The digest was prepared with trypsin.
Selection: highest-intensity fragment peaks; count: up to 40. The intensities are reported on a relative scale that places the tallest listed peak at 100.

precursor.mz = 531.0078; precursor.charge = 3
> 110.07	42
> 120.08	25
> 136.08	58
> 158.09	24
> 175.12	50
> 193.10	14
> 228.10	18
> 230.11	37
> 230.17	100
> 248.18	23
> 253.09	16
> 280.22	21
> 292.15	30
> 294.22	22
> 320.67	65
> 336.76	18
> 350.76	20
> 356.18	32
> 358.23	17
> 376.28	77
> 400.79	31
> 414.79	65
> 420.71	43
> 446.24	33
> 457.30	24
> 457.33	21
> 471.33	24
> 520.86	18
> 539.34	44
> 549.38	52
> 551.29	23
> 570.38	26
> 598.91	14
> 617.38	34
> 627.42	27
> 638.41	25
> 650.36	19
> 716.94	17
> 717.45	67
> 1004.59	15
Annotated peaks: 136.08 Imm-Y, 158.09 y1-NH3, 175.12 y1, 230.17 tag ion, 294.22 b1 2+, 350.76 b2 2+, 414.79 b3 2+, 471.33 b4 2+, 520.86 b5 2+, 549.38 b6 2+, 551.29 y5, 598.91 b7 2+, 627.42 b8 2+, 650.36 y6, 1004.59 y9
Likeliest peptide: [TMT6plex]-K[TMT6plex]LQLVGVGYR
Certainty: 99%
Other candidates: none
Chemical formula: C68[13C]8H129N17[15N]2O17
Calculated monoisotopic mass: 1590.0023 Da
Explained intensity: 40%
Cleavages seen: 9 of 9
Precursor neutral mass: 1590.002 Da
Order taken from the database: none